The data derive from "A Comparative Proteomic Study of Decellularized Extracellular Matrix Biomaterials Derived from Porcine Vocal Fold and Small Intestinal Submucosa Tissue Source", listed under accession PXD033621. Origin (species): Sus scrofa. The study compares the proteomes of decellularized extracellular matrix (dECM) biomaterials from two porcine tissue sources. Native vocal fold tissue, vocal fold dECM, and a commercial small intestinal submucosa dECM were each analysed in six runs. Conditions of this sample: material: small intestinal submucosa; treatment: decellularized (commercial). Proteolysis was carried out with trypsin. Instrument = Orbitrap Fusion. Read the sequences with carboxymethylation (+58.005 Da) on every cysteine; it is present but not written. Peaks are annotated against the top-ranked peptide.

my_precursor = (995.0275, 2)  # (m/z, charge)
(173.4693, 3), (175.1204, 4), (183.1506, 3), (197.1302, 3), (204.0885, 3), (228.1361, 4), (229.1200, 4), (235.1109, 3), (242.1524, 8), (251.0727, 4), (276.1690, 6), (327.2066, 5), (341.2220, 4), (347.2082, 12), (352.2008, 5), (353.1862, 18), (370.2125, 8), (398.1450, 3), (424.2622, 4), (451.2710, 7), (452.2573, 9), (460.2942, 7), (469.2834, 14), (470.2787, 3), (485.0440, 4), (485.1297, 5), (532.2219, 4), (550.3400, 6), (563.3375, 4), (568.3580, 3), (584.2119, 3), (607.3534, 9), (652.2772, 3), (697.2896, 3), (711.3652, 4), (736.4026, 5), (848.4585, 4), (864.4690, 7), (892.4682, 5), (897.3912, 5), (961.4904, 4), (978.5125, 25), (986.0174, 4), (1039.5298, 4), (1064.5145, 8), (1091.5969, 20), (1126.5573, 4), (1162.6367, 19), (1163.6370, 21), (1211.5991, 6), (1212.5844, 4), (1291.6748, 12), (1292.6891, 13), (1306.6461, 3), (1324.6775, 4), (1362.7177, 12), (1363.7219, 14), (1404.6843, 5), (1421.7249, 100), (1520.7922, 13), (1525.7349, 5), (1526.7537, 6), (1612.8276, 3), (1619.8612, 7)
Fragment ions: {"y(12)": 1421.7249, "b(3)-NH3": 353.1862, "b(4)": 469.2834, "y(13)": 1520.7922, "b(4)-NH3": 452.2573, "b(3)": 370.2125, "y(9)": 1064.5145, "b(2)": 242.1524, "b(4)-H2O": 451.2710, "y(14)": 1619.8612, "b(5)-H2O": 550.3400, "int(QVV)": 327.2066, "y(12)-NH3": 1404.6843, "b(3)-H2O": 352.2008, "y(7)": 892.4682, "y(11)": 1324.6775, "y(12)++": 711.3652, "y(1)": 175.1204, "int(QV)": 228.1361, "int(LQV)": 341.2220, "int(QVVP)": 424.2622, "b(14)-H2O": 1612.8276, "y(4)-H2O": 470.2787, "int(VP)": 197.1302}
First choice: QLQVVPLFGDM(+31.99)QIELAR
Chance of being right: 85%
Molecular formula: C88H145N23O27S
Monoisotopic mass: 1988.0401 Da
Explained intensity: 47%
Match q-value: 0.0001
Measured neutral mass: 1988.040 Da